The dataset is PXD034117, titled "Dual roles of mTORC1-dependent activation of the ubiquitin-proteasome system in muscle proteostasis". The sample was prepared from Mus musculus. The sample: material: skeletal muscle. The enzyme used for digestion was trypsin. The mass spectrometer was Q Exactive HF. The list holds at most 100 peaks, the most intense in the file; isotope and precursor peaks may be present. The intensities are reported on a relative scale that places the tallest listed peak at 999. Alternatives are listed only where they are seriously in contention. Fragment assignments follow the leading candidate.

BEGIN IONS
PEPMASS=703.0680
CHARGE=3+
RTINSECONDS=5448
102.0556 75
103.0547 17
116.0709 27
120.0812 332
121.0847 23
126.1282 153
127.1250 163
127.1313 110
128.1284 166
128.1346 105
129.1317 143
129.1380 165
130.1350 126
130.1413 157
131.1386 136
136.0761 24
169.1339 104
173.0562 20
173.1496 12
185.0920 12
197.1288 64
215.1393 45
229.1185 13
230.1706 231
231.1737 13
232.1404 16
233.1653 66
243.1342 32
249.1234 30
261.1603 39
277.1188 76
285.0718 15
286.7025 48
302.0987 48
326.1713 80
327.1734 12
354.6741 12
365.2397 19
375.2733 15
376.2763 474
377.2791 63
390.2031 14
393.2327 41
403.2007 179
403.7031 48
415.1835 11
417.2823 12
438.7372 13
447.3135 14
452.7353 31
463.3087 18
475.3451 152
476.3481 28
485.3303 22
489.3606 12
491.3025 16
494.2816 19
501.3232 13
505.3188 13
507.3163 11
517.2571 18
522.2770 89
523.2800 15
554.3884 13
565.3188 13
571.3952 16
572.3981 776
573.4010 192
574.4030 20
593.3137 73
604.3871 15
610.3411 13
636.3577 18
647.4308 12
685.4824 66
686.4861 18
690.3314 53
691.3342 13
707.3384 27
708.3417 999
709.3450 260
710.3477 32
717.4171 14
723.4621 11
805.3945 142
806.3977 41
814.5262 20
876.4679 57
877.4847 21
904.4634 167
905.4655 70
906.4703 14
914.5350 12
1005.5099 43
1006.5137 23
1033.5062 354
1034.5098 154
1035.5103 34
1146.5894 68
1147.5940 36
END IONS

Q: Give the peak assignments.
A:
376.2763 → y1+ +K[TMT6plex]
475.3451 → y2+ +V
572.3981 → y3+ +P
286.7025 → y3++
685.4824 → y4+ +I
814.5262 → y5+ +E
393.2327 → b1+ +[TMT6plex]-Y
522.2770 → b2+ +E
593.3137 → b3+ +A
708.3417 → b4+ +D
805.3945 → b5+ +P
904.4634 → b6+ +V
1033.5062 → b7+ +E
1146.5894 → b8+ +L
554.3884 → y3-H2O+
690.3314 → b4-H2O+
365.2397 → a1+
494.2816 → a2+
565.3188 → a3+
876.4679 → a6+
1005.5099 → a7+
169.1339 → int(PV-CO)
197.1288 → int(PV)
215.1393 → int(EL-CO)
229.1185 → int(VE)
233.1653 → int(LF-CO)
243.1342 → int(EL)
249.1234 → int(FE-CO)
261.1603 → int(LF)
277.1188 → int(FE)
326.1713 → int(PVE)
390.2031 → int(ELF)
102.0556 → imm. E
120.0812 → imm. F
136.0761 → imm. Y
230.1706 → tag ion
126.1282 → reporter ion
127.1250 → reporter ion
127.1313 → reporter ion
128.1284 → reporter ion
128.1346 → reporter ion
129.1317 → reporter ion
129.1380 → reporter ion
130.1350 → reporter ion
130.1413 → reporter ion
131.1386 → reporter ion
121.0847 → imm. F iso1
231.1737 → tag ion iso1
327.1734 → int(PVE) iso1
377.2791 → y1+ iso1
476.3481 → y2+ iso1
523.2800 → b2+ iso1
573.4010 → y3+ iso1
574.4030 → y3+ iso2
686.4861 → y4+ iso1
691.3342 → b4-H2O+ iso1
709.3450 → b4+ iso1
710.3477 → b4+ iso2
806.3977 → b5+ iso1
905.4655 → b6+ iso1
906.4703 → b6+ iso2
1006.5137 → a7+ iso1
1034.5098 → b7+ iso1
1035.5103 → b7+ iso2
1147.5940 → b8+ iso1

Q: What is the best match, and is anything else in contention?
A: [TMT6plex]-YEADPVELFEIPVK[TMT6plex]
Reliability: 99%
Competing matches: none found

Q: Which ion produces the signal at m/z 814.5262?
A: At m/z 814.5262 the ion is y5+, which denotes the last 5 residues (EIPVK), charge 1+.

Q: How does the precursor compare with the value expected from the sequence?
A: Expected m/z 703.0624; deviation +7.9 ppm.

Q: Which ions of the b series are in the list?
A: b1, b2, b3, b4, b5, b6, b7 and b8.